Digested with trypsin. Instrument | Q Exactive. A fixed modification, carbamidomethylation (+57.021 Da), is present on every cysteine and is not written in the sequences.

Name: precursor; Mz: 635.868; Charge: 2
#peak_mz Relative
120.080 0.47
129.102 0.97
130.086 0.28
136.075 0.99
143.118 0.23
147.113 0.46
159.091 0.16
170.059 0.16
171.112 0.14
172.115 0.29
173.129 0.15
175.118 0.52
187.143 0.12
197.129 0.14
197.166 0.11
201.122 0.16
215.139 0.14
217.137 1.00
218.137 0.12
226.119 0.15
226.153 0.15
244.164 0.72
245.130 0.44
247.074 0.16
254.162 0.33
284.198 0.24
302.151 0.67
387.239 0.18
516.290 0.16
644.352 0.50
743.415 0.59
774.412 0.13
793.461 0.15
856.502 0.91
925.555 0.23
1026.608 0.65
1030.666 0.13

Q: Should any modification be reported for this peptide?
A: No modification to report.

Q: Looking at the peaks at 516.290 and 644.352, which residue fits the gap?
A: Subtraction gives 128.062, which matches the residue mass of glutamine (Q) (128.059).

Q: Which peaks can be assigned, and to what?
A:
y1 175.118
y4 516.290
y5 644.352
y6 743.415
y7 856.502
y9 1026.608
b2 245.130
b3 302.151
a2 217.137
int LG-28 143.118
int LG 171.112
int LGI 284.198

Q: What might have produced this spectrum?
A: MLGILVQNQVR (0.99)

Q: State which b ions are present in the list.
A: b2 and b3.

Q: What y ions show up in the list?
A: y1, y4, y5, y6, y7 and y9.

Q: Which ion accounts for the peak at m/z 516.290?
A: m/z 516.290 is identified as y4, representing the last 4 residues (NQVR), charge 1+.

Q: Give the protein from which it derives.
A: D-glutamate cyclase, mitochondrial (Dglucy, D4A9W3), residues 587 to 597.